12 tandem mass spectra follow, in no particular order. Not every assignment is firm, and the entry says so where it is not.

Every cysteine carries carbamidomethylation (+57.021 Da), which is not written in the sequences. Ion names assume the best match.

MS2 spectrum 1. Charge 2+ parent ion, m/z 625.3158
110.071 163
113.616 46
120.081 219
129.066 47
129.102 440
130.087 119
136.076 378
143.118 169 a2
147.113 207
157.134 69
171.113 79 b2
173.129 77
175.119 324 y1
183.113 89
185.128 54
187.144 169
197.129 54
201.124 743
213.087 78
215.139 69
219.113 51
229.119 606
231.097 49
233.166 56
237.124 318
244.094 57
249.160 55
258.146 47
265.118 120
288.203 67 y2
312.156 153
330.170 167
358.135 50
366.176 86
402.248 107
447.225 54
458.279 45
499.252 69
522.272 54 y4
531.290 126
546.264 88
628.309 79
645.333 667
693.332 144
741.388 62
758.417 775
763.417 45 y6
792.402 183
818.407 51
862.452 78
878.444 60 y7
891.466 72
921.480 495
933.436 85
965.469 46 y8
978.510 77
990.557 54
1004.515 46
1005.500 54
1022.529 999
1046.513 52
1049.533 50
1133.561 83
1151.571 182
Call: GLNSDQLSM[Oxidation]LR
Conf.: 90%

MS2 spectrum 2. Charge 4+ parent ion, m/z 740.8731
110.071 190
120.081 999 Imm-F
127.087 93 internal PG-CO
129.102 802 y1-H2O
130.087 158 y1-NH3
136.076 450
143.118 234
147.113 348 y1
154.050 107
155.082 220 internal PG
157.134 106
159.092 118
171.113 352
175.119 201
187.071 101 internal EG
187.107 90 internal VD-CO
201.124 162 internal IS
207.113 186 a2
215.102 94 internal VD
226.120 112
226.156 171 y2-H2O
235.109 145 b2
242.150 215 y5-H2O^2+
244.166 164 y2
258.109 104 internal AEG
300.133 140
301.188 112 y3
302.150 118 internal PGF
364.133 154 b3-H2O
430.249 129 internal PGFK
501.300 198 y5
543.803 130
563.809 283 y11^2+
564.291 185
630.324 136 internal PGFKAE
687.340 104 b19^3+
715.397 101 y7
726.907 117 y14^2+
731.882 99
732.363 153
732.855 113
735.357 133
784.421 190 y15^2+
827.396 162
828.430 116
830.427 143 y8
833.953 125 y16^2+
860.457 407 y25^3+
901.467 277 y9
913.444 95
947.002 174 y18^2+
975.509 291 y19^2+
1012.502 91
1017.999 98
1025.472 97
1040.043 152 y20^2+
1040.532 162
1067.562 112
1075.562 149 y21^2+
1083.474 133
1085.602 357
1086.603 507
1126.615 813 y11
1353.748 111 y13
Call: FSM[Oxidation]PGFKAEGPEVDVNLPKADVDISGPK
Conf.: 99%

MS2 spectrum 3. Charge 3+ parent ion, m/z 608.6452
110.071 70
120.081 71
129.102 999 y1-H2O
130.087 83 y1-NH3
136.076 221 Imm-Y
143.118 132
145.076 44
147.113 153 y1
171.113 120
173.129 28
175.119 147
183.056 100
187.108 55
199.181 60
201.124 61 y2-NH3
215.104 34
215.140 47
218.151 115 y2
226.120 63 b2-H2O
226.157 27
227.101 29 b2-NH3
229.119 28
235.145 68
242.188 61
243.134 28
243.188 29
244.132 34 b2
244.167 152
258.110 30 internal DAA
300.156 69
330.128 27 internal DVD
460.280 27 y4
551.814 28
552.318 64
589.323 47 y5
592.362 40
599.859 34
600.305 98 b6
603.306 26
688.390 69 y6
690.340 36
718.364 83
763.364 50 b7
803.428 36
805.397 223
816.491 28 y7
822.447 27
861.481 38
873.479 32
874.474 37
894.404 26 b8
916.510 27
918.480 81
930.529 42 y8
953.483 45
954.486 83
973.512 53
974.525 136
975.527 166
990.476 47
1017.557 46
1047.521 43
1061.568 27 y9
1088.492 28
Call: KDVDAAYMNKVELEAK
Conf.: 99%

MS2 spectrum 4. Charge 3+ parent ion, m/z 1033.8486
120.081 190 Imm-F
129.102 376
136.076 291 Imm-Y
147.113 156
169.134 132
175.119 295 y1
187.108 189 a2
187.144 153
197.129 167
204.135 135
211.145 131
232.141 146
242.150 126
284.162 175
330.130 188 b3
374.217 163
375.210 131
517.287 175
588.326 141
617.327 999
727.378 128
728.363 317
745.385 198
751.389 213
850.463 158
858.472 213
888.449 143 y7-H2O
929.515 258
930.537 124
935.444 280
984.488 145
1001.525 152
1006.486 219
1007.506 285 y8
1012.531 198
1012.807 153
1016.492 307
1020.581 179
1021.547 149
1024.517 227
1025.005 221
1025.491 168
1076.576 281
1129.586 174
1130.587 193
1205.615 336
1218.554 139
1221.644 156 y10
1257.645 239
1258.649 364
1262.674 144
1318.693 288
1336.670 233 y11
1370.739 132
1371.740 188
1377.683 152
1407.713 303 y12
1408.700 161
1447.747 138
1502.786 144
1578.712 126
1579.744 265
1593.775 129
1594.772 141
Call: DVDAAYM[Oxidation]NKVELQAKADTLTDEINFLR
Conf.: 60%

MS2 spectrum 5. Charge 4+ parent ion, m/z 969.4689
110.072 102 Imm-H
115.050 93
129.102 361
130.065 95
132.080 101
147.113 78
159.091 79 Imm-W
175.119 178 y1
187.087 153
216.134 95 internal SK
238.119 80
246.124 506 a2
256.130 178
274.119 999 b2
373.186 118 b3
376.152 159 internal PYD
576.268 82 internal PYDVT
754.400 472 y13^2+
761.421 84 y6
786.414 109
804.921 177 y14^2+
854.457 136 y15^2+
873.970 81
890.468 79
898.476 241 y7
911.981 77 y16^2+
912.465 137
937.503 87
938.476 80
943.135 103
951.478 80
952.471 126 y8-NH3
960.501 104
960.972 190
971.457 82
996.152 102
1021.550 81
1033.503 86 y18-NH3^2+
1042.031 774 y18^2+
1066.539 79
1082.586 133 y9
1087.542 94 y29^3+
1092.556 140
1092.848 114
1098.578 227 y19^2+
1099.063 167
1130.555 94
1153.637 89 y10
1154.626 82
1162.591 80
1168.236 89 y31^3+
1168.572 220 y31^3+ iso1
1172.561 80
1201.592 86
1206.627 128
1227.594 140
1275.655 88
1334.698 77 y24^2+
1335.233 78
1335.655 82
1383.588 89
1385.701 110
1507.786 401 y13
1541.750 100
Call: SWVNQM[Oxidation]ESQTGEASKLPYDVTPEQALAHEEVKTR
Conf.: 90%

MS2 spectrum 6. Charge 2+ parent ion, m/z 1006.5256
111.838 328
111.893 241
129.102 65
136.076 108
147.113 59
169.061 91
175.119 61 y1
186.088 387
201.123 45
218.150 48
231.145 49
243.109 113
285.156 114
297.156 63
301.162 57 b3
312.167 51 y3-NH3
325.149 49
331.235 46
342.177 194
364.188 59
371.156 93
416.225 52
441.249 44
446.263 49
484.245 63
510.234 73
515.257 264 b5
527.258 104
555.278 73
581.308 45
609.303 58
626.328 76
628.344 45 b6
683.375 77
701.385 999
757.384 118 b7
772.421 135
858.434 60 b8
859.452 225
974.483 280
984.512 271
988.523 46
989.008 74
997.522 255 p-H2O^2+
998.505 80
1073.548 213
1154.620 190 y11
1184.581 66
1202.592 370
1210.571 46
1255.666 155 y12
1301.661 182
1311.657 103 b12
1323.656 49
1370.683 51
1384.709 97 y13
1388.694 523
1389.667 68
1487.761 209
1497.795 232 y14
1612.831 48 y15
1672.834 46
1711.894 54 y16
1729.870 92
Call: GSRVDIETPNLEGTLTGPR
Conf.: 90%

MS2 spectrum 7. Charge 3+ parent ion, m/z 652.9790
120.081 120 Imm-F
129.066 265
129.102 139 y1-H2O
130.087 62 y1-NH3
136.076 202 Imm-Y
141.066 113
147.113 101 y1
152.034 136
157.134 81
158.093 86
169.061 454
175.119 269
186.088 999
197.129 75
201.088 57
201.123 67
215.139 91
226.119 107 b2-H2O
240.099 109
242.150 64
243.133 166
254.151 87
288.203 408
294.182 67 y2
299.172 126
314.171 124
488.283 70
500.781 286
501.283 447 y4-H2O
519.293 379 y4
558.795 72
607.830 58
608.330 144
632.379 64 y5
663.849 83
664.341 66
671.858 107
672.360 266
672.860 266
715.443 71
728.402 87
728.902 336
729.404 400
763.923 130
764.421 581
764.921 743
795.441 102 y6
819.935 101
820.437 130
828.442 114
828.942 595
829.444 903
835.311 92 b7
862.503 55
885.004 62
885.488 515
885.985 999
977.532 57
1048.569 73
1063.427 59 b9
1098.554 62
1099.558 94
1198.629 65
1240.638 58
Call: DKM[Oxidation]AEDEVEVYIPQFK
Conf.: 90%

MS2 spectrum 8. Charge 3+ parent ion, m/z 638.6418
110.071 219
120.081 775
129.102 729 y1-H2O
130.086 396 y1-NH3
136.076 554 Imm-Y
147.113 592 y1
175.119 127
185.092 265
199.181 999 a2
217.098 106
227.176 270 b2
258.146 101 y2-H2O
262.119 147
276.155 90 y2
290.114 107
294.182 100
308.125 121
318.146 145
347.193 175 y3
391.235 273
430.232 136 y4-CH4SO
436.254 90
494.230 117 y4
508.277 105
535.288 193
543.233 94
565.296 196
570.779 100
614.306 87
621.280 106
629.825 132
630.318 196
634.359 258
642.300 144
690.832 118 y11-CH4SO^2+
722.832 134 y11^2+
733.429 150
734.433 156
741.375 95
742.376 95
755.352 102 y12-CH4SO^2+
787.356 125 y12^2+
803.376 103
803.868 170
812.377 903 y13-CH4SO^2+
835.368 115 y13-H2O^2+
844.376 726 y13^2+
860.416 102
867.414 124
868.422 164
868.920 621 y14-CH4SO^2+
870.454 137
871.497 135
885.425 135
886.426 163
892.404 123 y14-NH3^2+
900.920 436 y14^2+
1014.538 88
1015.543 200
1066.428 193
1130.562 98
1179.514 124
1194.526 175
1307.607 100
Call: ILNEMRDQYEKM[Oxidation]AEK
Conf.: 95%
Not ruled out: ILNEM[Oxidation]RDQYEKMAEK (confidence 5%)

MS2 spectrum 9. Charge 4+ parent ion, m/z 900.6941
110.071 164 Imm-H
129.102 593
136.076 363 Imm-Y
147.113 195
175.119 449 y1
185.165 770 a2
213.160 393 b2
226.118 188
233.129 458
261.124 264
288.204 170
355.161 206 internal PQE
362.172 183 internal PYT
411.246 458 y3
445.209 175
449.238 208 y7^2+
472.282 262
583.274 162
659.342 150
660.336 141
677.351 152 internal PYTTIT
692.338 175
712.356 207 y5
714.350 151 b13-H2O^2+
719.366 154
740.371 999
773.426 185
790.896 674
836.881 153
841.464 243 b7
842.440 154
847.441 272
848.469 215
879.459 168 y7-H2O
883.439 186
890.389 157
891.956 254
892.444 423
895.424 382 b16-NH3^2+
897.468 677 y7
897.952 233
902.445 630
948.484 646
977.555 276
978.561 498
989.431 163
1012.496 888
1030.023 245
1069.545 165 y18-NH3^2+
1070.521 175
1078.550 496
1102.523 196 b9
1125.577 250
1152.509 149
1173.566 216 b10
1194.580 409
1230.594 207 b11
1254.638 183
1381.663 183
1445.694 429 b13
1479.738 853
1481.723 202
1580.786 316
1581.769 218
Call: IVQTYHVNM[Oxidation]AGTNPYTTITPQEINGKWDHVR
Conf.: 90%

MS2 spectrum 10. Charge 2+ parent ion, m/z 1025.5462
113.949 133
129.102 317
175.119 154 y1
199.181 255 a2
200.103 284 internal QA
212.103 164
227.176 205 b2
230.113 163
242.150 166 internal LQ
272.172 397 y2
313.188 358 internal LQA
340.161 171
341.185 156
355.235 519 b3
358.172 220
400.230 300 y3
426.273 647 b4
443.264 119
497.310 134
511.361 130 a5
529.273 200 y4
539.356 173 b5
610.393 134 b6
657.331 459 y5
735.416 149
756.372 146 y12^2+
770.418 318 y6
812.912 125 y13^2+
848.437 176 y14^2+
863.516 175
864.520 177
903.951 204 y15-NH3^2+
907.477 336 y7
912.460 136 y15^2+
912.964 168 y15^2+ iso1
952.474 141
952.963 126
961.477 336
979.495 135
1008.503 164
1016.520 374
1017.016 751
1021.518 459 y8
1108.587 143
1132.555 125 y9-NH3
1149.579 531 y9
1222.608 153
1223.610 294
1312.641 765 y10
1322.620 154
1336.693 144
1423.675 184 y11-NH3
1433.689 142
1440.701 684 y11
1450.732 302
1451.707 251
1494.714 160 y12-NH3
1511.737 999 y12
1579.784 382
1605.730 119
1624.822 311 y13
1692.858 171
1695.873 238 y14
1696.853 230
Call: LLQALAQYQNHLQEQPR
Conf.: 99%

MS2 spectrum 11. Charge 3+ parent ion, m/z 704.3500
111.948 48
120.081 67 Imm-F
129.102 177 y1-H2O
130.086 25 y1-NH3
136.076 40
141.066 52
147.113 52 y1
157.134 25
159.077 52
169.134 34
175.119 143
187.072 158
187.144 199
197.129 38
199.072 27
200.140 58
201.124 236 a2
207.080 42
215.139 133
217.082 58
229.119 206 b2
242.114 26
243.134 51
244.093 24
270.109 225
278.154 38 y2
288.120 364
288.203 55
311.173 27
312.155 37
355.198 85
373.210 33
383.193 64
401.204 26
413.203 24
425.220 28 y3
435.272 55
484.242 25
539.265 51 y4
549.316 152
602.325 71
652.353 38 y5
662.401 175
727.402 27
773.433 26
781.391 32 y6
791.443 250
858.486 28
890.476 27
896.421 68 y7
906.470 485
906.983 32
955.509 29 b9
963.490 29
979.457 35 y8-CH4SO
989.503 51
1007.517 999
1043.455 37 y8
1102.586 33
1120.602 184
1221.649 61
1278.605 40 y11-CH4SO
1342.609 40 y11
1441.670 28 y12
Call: VELEAKVDALM[Oxidation]DEINFMK
Conf.: 99%

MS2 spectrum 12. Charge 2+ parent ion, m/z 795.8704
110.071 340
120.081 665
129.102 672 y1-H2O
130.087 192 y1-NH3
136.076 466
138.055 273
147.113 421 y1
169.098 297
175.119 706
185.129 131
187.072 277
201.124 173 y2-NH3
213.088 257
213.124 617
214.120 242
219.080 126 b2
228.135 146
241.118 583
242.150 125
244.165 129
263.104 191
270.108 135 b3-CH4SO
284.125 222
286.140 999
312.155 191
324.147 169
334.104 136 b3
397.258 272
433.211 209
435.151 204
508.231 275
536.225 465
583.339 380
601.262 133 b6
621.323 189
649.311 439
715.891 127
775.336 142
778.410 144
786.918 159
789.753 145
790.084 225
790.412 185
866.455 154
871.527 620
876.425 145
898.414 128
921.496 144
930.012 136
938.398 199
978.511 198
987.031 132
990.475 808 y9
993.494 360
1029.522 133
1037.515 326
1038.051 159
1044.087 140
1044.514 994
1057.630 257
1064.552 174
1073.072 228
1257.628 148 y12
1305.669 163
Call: AM[Oxidation]DPAVPNMMIDAAK
Conf.: 90%

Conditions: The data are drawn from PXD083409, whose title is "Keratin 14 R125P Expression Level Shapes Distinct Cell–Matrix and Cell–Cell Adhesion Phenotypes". The sample was taken from Homo sapiens. Experimental condition: material: integrin adhesion complexes from keratinocytes; time: 72 h culture; extract: DTBP-crosslinked integrin adhesion complex isolation, in-gel trypsin digestion. Enzymatic digestion was performed using trypsin. Measurements were performed with Q Exactive HF as the instrument.